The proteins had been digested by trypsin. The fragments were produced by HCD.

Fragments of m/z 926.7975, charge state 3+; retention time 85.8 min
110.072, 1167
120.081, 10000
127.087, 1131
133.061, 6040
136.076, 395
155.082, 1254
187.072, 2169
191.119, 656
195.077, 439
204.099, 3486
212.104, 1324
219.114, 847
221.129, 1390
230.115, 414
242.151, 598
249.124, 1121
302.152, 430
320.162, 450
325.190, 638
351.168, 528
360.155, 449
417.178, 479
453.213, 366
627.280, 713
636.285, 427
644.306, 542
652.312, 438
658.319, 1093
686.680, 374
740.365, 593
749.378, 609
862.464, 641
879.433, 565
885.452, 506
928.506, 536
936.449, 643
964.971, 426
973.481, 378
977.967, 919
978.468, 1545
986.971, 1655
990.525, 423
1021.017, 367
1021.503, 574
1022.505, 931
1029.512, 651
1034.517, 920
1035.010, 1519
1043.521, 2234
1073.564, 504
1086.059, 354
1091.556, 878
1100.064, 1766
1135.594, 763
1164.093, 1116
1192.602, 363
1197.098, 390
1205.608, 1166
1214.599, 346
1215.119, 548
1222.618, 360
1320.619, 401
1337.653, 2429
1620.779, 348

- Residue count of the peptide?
  The peptide is 24 residues long.

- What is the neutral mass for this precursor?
  2777.371 Da = 3 × (m/z − 1.00728).

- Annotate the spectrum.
  y1	133.061
y2	204.099
y3	351.168
b2	155.082
b3	302.152
b4	417.178
b6	644.306
b8	885.452
b9	1022.505
b10	1135.594
b11	1222.618
b12	1337.653
b14	1620.779
b15 2+	879.433
b16 2+	936.449
b17 2+	986.971
b18 2+	1043.521
b19 2+	1100.064
b20 2+	1164.093
b21 2+	1214.599
y2-NH3	187.072
b6-NH3	627.280
b7-NH3	740.365
b11-NH3	1205.608
b12-NH3	1320.619
b17-H2O 2+	977.967
b17-NH3 2+	978.468
b18-H2O 2+	1034.517
b18-NH3 2+	1035.010
b19-NH3 2+	1091.556
a2	127.087
internal FA-CO	191.119
internal QT-H2O	212.104
internal FA	219.114
internal TF-CO	221.129
internal QT	230.115
internal LQ	242.151
internal TF	249.124
internal TFA	320.162
internal PFD	360.155
internal HLSD	453.213
internal PWHNTI	749.378
imm(H)	110.072
imm(F)	120.081

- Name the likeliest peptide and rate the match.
    GPFDNLLQHLSDPWHNTIIQTFAN (90%)